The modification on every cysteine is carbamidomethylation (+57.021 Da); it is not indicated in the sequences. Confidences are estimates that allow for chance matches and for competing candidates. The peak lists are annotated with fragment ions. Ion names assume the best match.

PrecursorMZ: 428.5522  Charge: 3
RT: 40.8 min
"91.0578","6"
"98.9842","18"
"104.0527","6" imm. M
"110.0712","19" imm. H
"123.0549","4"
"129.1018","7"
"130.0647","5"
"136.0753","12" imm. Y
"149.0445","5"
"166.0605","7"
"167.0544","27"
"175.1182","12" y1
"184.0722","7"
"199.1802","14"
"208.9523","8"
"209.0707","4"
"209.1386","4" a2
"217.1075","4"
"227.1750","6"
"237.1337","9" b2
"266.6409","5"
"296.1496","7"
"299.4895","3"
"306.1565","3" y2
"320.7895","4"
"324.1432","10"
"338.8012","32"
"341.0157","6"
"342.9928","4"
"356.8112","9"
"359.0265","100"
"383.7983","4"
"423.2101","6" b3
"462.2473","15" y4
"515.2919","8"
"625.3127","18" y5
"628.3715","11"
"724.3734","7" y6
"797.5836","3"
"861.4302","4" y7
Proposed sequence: VHWHVYGVMR - 99%
Formula: C60H86N18O12S; Calculated mass: 1282.6393 Da; Precursor mass error: -3.5 ppm; Share of listed intensity explained: 26%; Species: Nitrospira moscoviensis; Order not fixed by the main ion series: V1-H2, G7-V8

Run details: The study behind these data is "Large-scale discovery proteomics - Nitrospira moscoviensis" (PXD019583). Sample origin: Nitrospira moscoviensis. The sample: run type: fraction series; strain: M-1; genome: NZ_CP011801.1; material: cells; medium: NOB mineral salts medium with nitrite; setting: membrane bioreactor, steady state; extract: soluble protein fraction, high pH reversed-phase fractionated; fraction: high pH fraction 7. The proteins were cleaved with trypsin. Acquisition was done on Q Exactive.